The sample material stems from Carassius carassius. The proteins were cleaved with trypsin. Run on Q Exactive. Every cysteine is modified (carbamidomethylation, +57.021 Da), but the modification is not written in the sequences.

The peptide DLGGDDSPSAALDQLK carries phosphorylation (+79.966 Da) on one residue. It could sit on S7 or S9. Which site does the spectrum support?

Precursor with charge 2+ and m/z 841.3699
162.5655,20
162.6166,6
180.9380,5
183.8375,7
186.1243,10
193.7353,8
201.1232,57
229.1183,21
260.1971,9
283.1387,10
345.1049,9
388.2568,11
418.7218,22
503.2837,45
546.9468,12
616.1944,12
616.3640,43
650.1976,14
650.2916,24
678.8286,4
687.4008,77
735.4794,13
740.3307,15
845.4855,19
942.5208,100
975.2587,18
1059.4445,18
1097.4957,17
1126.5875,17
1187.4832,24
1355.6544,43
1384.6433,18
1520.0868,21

The residue carrying it is S7: DLGGDDS[Phospho]PSAALDQLK. Fits S7, not S9: y8 at 845.4855 and y9 at 942.5208.

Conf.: 99%
Fragment matches: 201.12 is a2 | 229.12 is b2 | 260.20 is y2 | 345.10 is int(GGDD) | 388.26 is y3 | 503.28 is y4 | 616.36 is y5 | 687.40 is y6 | 845.49 is y8 | 942.52 is y9 | 1126.59 is y11-H3PO4 | 1355.65 is y14-H3PO4